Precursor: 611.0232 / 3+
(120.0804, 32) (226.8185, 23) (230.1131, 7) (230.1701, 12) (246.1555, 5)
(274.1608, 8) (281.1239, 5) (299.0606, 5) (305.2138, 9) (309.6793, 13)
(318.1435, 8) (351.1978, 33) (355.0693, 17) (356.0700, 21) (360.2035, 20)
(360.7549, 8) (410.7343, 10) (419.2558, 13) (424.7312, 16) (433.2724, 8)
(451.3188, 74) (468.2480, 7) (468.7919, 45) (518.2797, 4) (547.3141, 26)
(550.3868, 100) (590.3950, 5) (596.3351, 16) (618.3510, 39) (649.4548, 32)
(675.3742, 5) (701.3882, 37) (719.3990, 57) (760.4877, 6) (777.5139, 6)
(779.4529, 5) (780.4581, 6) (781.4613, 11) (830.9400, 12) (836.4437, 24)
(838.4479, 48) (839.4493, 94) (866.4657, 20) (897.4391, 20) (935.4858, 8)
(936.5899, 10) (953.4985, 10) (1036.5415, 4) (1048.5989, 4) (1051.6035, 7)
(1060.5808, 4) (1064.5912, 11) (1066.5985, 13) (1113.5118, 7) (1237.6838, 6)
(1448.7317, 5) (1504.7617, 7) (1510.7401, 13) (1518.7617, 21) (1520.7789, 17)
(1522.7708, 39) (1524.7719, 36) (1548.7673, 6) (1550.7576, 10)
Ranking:
* [TMTpro]-NQATFSTQVVK[TMTpro] (near certain, 99%)
PTMs: a TMTpro tag on the N-terminus and a TMTpro tag on K11
Backbone bonds with an ion: 10 of 10
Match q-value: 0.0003
Precursor neutral mass: 1830.048 Da
Stretches of unproven order: none
Matched peaks: 120.0804 F immonium; 305.2138 tag ion; 419.2558 b1; 451.3188 y1; 547.3141 b2; 550.3868 y2; 618.3510 b3; 649.4548 y3; 701.3882 b4-H2O; 719.3990 b4; 760.4877 y4-NH3; 777.5139 y4; 866.4657 b5; 935.4858 b6-H2O; 953.4985 b6; 1036.5415 b7-H2O

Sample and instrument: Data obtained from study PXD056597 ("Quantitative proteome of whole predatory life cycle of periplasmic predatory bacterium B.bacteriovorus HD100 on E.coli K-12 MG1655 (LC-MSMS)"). The material is from Bdellovibrio bacteriovorus HD100. Recorded for this sample: strain: HD100 and K-12 MG1655; material: cell pellet; genotype: wild type; medium: Ca/HEPES buffer. The enzyme used for digestion was trypsin. Instrument used: Orbitrap Fusion Lumos.